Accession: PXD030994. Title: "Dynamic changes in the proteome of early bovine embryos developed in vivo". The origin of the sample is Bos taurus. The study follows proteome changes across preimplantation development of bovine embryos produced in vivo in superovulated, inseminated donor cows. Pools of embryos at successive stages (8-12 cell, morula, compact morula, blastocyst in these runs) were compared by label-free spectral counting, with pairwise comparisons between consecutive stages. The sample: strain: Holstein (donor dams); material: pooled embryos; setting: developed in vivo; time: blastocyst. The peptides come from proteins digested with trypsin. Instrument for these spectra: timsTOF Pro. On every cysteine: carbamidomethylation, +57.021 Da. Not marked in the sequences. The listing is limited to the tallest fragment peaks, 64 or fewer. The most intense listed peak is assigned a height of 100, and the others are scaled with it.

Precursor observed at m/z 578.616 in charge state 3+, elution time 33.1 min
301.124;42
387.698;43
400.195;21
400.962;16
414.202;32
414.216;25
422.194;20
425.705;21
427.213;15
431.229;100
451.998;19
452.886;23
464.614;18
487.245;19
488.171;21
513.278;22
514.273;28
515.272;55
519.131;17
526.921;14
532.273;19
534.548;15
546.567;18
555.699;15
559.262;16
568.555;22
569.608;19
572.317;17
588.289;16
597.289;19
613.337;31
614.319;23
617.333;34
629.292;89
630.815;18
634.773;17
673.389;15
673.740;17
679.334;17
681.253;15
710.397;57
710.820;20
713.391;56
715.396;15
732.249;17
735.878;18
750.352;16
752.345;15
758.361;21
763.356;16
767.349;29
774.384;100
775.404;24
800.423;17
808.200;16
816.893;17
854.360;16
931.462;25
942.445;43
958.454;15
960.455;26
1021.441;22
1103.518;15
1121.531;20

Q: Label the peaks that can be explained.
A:
- 431.23: y4
- 774.38: y7
- 387.70: y7(2+)
- 1021.44: y9
- 629.29: y11(2+)
- 710.82: y12(2+)
- 767.35: y13(2+)
- 816.89: y14(2+)
- 614.32: b5
- 713.39: b6
- 800.42: b7
- 960.46: b8
- 414.22: y4-17
- 613.34: y6-64
- 597.29: y11-64(2+)
- 758.36: y13-18(2+)
- 942.45: b8-18
- 400.20: YHV internal
- 513.28: VLYH internal

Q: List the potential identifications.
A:
- TVLYHVSCPVM[Oxidation]QAGR | almost certain

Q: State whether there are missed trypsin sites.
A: None present.

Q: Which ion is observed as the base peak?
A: The peak at m/z 774.384 is y7: the last 7 residues (PVMQAGR), charge 1+.

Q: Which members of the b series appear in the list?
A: b5, b6, b7 and b8.

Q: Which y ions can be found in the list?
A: y4, y7, y9, y11, y12, y13 and y14.